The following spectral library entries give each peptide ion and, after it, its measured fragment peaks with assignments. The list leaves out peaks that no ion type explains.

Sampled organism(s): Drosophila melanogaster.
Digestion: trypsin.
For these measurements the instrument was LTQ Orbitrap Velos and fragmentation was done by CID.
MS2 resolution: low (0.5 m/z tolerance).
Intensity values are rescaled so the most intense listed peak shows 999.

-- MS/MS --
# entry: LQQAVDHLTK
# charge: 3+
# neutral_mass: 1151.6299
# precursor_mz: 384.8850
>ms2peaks
[511.74] 999 y9-H2O^2+ or y9-NH3^2+
[456.15] 370 y8^2+
[242.19] 221 b2
[225.16] 157 b2-NH3
[520.32] 154 y9^2+
[328.19] 153 b6^2+
[147.11] 79 y1
[613.32] 79 y5
[498.22] 68 y4
[540.45] 68 b5
Probability correct: 95%

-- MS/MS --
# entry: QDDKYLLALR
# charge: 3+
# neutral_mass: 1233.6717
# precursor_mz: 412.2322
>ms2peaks
[359.33] 999 y3
[360.32] 196 y3 13C
[288.25] 93 y2
[438.94] 89 b7^2+ or y7^2+
[175.09] 37 y1
[136.04] 22 imm(Y)
Probability correct: 85%

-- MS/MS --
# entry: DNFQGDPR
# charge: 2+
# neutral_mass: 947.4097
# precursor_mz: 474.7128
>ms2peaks
[272.21] 999 y2
[444.20] 416 y4
[677.19] 387 b6
[572.21] 227 y5
[719.34] 194 y6
[230.09] 148 b2
[660.19] 141 b6-NH3
[377.07] 133 b3
[678.21] 93 b6 13C
[360.28] 91 y6^2+
[505.04] 84 b4
[488.24] 63 b4-NH3
[359.20] 63 b3-H2O
[573.22] 58 y5 13C
[175.11] 54 y1
[720.37] 50 y6 13C
[659.20] 48 b6-H2O
[445.25] 46 y4 13C
[212.13] 41 b2-H2O
[387.31] 32 y3
[349.19] 30 a3
[487.23] 26 b4-H2O
Probability correct: 99%

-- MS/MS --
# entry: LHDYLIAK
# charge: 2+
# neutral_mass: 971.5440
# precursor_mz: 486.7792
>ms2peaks
[430.39] 999 y7^2+
[722.37] 561 y6
[251.19] 259 b2
[723.33] 208 y6 13C
[607.34] 109 y5
[234.18] 91 b2-NH3
[755.36] 86 b6
[642.29] 80 b5
[826.43] 56 b7
[218.18] 52 y2
[608.37] 44 y5 13C
[366.25] 37 b3
[827.39] 32 b7 13C
[756.36] 32 b6 13C
[859.35] 25 y7
[348.27] 23 b3-H2O
[147.09] 21 y1
[643.20] 16 b5 13C
Probability correct: 99%